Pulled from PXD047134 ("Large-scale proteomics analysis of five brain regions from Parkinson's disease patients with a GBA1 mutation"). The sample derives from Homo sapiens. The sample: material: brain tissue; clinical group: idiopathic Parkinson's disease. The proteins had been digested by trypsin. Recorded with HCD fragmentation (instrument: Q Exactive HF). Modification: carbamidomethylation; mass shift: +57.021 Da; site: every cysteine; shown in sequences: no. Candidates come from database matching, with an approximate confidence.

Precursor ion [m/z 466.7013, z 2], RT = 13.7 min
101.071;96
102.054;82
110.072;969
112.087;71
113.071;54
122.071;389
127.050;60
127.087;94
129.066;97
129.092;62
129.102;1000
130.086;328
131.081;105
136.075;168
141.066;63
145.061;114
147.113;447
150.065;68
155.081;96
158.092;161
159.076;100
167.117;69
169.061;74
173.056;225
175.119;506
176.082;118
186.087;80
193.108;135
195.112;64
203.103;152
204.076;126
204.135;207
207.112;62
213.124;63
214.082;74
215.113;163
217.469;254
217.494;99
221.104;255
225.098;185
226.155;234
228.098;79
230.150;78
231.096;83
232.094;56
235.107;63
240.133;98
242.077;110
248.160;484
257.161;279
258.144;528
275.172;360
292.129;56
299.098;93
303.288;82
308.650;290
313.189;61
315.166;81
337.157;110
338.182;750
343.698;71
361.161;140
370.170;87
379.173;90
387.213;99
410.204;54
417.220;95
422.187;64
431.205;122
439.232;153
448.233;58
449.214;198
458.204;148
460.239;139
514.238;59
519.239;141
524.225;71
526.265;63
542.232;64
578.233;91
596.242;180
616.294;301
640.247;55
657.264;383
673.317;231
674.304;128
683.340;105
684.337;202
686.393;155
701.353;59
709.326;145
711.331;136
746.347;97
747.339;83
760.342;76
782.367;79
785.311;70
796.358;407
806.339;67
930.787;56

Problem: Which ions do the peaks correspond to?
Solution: 147.113 = y1, 204.135 = y2, 519.239 = y5, 616.294 = y6, 308.650 = y6(2+), 673.317 = y7, 337.157 = y7(2+), 760.342 = y8, 173.056 = b2, 129.102 = y1-H2O, 130.086 = y1-NH3, 315.166 = y3-H2O, 242.077 = b3-H2O, 299.098 = b4-H2O, 145.061 = a2, 232.094 = a3, 102.054 = immonium E

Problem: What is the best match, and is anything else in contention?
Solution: DGSGPGEEGK
Chance of being right: 99%
Competing matches: none in contention

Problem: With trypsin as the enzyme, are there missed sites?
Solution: No.

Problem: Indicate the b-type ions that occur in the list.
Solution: b2.

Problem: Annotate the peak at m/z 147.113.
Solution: That's y1 at m/z 147.113, in other words the last residue (K), charge 1+.

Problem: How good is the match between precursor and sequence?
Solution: Computed m/z 466.7014, giving -0.3 ppm error.